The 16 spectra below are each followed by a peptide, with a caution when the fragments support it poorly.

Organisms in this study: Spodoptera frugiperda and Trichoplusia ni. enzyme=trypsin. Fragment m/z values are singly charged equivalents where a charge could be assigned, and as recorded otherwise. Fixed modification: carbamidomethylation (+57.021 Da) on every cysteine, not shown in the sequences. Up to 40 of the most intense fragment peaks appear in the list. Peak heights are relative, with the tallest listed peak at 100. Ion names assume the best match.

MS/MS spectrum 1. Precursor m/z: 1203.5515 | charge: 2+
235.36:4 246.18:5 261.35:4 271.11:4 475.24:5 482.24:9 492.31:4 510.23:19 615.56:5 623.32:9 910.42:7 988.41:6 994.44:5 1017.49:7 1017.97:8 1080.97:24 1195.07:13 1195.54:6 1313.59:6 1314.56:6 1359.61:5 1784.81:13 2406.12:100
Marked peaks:
246.18: y2
475.24: y4
994.44: y8
1359.61: y11
1017.49: y17^2
510.23: b5
623.32: b6
910.42: b9
1313.59: b12
1080.97: b19^2
1784.81: b16-H2O
482.24: a5
Proposed sequence: SVADHLGTEHHEVQFDENDVK
Reliability: highly likely
Competing matches: none
Backbone bonds with an ion: 9 of 20; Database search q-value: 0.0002; Neutral mass: 2405.088 Da

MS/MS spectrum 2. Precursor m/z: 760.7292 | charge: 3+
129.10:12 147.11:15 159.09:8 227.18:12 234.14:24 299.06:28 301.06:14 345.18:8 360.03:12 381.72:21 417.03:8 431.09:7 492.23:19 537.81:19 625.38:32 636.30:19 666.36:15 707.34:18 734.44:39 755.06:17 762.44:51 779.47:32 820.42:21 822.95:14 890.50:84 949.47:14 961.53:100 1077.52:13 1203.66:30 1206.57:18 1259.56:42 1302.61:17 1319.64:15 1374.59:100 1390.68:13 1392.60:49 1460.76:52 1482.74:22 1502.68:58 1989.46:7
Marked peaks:
147.11: y1
234.14: y2
636.30: y5
707.34: y6
820.42: y7
949.47: y8
1077.52: y9
1206.57: y10
1319.64: y11
1390.68: y12
625.38: b5
762.44: b6
381.72: b6^2
890.50: b7
961.53: b8
537.81: b9^2
1203.66: b10
666.36: b11^2
1460.76: b12
822.95: b14^2
129.10: y1-H2O
345.18: y3-H2O
1302.61: y11-NH3
734.44: a6
755.06: prec-NH3^3
227.18: internal-LL
159.09: immonium W
Proposed sequence: RLLNQHQALEQELASWESK
Reliability: almost certain
Competing matches: none
Backbone bonds with an ion: 12 of 18; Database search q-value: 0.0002; Neutral mass: 2279.166 Da

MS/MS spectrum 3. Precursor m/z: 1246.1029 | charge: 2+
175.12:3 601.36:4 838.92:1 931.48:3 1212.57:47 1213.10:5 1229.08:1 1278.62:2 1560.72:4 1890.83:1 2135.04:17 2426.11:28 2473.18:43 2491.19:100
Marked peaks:
175.12: y1
601.36: y5
931.48: y8
838.92: y14^2
2135.04: y18
1560.72: b13
1890.83: b16
2491.19: prec
Proposed sequence: QLDSELERLETMDTNDLEAIR
Reliability: highly likely
Competing matches: none
Backbone bonds with an ion: 5 of 20; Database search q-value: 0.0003; Neutral mass: 2490.191 Da

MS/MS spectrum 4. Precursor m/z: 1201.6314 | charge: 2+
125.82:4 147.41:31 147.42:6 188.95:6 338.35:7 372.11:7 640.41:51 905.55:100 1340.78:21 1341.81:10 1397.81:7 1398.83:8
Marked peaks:
640.41: y6
905.55: y9
1340.78: y14
1397.81: y15
1398.83: y15 13C
Proposed sequence: SDSVSGGGVSATGPPIGAPPAPPSVLK
Reliability: about even
Competing matches: none
Neutral mass: 2401.248 Da

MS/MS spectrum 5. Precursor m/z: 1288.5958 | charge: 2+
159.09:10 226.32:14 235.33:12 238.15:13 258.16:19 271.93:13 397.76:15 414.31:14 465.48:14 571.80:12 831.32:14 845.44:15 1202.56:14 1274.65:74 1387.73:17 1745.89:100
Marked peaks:
845.44: y7
1274.65: y11
1387.73: y12
1745.89: y15
831.32: b7
258.16: a2
159.09: immonium W
Proposed sequence: WVDEEGDPCTISTQLELDEALR
Reliability: about even
Competing matches: none
Neutral mass: 2575.177 Da

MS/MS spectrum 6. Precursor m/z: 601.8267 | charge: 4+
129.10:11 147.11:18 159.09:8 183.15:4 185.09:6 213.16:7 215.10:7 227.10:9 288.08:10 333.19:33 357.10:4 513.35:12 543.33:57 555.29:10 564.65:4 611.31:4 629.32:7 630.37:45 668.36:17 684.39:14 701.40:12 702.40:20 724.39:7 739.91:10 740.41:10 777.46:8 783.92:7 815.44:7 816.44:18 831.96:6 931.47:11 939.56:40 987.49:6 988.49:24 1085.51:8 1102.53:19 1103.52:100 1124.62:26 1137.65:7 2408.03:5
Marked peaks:
147.11: y1
684.39: y6
1124.62: y10
739.91: y13^2
831.96: y15^2
629.32: b5
129.10: y1-H2O
611.31: b5-H2O
724.39: b6-H2O
740.41: y13^2 13C
Proposed sequence: EIKEEIPSPEKPLETPLETPK
Reliability: highly likely
Competing matches: none
Backbone bonds with an ion: 6 of 20; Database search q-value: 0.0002; Neutral mass: 2403.278 Da

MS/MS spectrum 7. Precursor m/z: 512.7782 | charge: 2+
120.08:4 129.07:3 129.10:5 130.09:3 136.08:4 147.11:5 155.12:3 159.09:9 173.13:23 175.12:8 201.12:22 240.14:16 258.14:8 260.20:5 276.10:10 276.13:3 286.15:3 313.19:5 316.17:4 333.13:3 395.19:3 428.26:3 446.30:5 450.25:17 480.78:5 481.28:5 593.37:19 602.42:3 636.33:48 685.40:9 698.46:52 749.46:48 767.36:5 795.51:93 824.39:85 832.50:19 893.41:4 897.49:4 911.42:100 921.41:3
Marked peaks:
147.11: y1
260.20: y2
446.30: y4
593.37: y5
749.46: y7
129.07: b2
276.10: b3
333.13: b4
129.10: y1-H2O
130.09: y1-NH3
832.50: y8-CH4SO
480.78: prec-CH4SO^2
120.08: immonium F
481.28: prec-CH4SO^2 13C
Proposed sequence: GAM(+15.99)GVFSVLK
Reliability: almost certain
Competing matches: none
Backbone bonds with an ion: 7 of 9; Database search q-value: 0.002; Neutral mass: 1023.542 Da

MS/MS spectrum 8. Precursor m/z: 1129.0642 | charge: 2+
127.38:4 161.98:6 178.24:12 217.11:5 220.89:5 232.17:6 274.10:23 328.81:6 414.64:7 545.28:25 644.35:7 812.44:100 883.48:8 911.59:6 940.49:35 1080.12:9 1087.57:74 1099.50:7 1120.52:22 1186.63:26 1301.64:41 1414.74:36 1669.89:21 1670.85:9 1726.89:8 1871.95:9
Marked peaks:
545.28: y6
644.35: y7
812.44: y9
883.48: y10
940.49: y11
1087.57: y12
1186.63: y13
1301.64: y14
1414.74: y15
1669.89: y18
1726.89: y19
274.10: b3
Proposed sequence: SDALGSGPGTLDVFGAPAVGQGAGR
Reliability: almost certain
Competing matches: none
Backbone bonds with an ion: 12 of 24; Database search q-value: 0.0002; Neutral mass: 2256.114 Da

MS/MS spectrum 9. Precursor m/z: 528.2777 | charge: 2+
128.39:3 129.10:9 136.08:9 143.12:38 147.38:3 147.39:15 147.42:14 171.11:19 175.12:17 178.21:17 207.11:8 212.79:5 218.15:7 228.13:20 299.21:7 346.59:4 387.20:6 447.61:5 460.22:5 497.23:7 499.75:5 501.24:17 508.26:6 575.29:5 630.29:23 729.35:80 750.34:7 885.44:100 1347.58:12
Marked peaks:
175.12: y1
387.20: y3
501.24: y4
630.29: y5
729.35: y6
885.44: y8
171.11: b2
228.13: b3
143.12: a2
Proposed sequence: AVGVVENPDR
Reliability: almost certain
Competing matches: none
Backbone bonds with an ion: 7 of 9; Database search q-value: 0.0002; Neutral mass: 1054.541 Da

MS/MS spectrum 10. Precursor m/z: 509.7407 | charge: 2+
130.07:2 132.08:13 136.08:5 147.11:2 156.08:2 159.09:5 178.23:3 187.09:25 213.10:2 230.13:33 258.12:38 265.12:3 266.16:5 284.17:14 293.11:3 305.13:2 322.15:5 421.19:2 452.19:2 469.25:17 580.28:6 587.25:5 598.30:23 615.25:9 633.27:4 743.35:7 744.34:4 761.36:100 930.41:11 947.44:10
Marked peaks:
147.11: y1
284.17: y2
469.25: y4
598.30: y5
761.36: y6
947.44: y7
258.12: b2
421.19: b3
266.16: y2-H2O
580.28: y5-H2O
743.35: y6-H2O
930.41: y7-NH3
230.13: a2
265.12: internal-YE-CO
293.11: internal-YE
452.19: internal-EGQH
136.08: immonium Y
159.09: immonium W
Proposed sequence: AWYEGQHK
Reliability: almost certain
Competing matches: none
Backbone bonds with an ion: 6 of 7; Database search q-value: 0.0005; Neutral mass: 1017.467 Da

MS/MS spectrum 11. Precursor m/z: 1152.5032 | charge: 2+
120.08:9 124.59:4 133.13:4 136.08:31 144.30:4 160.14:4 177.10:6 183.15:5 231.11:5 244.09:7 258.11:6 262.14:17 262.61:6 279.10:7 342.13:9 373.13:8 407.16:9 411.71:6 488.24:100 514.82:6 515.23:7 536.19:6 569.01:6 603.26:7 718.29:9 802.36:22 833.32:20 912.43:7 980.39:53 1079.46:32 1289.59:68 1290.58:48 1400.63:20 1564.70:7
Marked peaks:
262.14: y2
488.24: y4
603.26: y5
718.29: y6
833.32: y7
980.39: y8
1079.46: y9
1289.59: y11
1400.63: y12-NH3
177.10: a2
244.09: internal-DQ
258.11: internal-QE
279.10: internal-YD
342.13: internal-DPE
373.13: internal-DQE
407.16: internal-YDQ
120.08: immonium F
136.08: immonium Y
Proposed sequence: GFYDQEFQPIVFDDDPEDK
Reliability: almost certain
Competing matches: none
Backbone bonds with an ion: 8 of 18; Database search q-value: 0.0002; Neutral mass: 2302.992 Da

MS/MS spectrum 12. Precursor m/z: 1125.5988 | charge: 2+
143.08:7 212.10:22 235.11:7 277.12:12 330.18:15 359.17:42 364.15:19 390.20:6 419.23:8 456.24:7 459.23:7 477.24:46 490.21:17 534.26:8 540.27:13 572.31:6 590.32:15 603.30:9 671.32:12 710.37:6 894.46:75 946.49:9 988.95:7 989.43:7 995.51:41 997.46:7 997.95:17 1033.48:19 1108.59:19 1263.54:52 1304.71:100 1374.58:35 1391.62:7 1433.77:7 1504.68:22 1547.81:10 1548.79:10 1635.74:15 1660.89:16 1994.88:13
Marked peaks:
540.27: y4
710.37: y6
894.46: y8
995.51: y9
1108.59: y10
1304.71: y12
1433.77: y13
1547.81: y14
1660.89: y15
477.24: b4
590.32: b5
946.49: b8
330.18: b3-H2O
459.23: b4-H2O
572.31: b5-H2O
235.11: internal-SF
277.12: internal-FE
364.15: internal-SFE
390.20: internal-FEI
456.24: internal-PSGIT
Proposed sequence: ISFEILNEPVITPSGITYEK
Reliability: almost certain
Competing matches: none
Backbone bonds with an ion: 10 of 19; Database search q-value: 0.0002; Neutral mass: 2249.183 Da

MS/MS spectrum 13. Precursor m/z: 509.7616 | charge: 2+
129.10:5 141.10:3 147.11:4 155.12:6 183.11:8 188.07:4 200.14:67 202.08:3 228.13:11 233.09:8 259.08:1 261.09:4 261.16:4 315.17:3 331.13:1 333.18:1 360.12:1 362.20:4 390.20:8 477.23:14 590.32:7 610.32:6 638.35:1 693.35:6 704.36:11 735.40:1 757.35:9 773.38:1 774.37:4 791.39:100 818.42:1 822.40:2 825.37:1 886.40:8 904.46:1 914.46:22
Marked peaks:
147.11: y1
333.18: y3
390.20: y4
477.23: y5
590.32: y6
704.36: y7
791.39: y8
228.13: b2
315.17: b3
129.10: y1-H2O
773.38: y8-H2O
774.37: y8-NH3
200.14: a2
202.08: internal-SN
Proposed sequence: NISNLSGGEK
Reliability: almost certain
Competing matches: none
Backbone bonds with an ion: 7 of 9; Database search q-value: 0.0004; Neutral mass: 1017.509 Da

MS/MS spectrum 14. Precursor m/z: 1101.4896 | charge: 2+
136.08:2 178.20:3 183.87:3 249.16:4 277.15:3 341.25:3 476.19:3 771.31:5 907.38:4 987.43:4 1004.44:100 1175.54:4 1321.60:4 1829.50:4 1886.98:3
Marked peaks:
907.38: y8
1004.44: y9
1321.60: y12
277.15: b2
987.43: y9-NH3
249.16: a2
136.08: immonium Y
Proposed sequence: YIEESQMFGLPPMSDQDSK
Reliability: about even
Competing matches: none
Neutral mass: 2200.965 Da

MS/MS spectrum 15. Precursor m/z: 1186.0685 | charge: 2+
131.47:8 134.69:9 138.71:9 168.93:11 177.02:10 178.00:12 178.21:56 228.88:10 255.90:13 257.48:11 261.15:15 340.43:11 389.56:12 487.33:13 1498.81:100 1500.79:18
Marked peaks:
261.15: y2
487.33: y4
1498.81: y14
Proposed sequence: GMYQDMFPNTAGTEILDLLNK
Reliability: about even
Competing matches: none
Neutral mass: 2370.122 Da

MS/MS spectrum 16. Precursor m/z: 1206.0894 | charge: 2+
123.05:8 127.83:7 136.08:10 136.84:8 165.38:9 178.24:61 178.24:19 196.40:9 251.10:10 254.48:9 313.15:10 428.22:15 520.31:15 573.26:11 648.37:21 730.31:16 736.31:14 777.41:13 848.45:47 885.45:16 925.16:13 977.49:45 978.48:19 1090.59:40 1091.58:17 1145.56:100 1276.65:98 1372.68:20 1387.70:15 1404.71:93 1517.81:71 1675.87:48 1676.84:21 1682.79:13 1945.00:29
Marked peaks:
520.31: y5
648.37: y6
777.41: y7
848.45: y8
977.49: y9
1090.59: y10
1276.65: y11
1404.71: y12
1517.81: y13
1675.87: y15
1945.00: y18
251.10: b2
736.31: b7
1387.70: y12-NH3
428.22: internal-PTASA
136.08: immonium Y
Proposed sequence: YSTDPTASALQWLEAEQTSGKK
Reliability: almost certain
Competing matches: none
Backbone bonds with an ion: 12 of 21; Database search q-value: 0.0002; Neutral mass: 2410.164 Da